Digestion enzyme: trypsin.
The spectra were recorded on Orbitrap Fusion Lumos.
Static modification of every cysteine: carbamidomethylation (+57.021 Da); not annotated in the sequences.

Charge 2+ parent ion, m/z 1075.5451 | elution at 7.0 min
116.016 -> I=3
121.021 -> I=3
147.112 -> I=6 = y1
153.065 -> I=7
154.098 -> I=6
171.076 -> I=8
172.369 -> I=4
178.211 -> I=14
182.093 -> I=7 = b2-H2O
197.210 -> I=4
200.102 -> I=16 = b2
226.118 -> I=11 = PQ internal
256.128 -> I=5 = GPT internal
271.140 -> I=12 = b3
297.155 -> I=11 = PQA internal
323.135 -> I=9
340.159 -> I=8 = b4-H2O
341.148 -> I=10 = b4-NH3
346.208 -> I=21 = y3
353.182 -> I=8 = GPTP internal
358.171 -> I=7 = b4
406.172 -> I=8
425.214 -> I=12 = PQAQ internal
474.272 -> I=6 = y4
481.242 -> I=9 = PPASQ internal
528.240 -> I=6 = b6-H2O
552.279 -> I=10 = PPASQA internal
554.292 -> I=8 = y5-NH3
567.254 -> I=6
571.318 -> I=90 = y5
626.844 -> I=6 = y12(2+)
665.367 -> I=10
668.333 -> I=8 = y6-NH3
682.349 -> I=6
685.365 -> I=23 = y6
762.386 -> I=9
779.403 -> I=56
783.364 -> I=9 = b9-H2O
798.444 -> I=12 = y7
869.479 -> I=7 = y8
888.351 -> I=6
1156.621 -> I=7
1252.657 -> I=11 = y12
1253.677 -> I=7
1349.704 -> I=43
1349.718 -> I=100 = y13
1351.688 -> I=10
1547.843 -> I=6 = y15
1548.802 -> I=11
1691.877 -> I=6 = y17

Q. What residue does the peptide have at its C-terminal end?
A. Lysine, K.

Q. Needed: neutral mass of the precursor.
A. 2149.076 Da, where the mass equals 2 times (m/z − 1.00728).

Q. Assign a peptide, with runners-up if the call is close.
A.
1) QAASTSGPTPPASQALNPQAQK | confident

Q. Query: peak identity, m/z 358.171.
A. The signal at m/z 358.171 is annotated b4: the first 4 residues (QAAS), charge 1+.

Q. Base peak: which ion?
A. Identity of m/z 1349.718: y13 - the last 13 residues (PPASQALNPQAQK), charge 1+.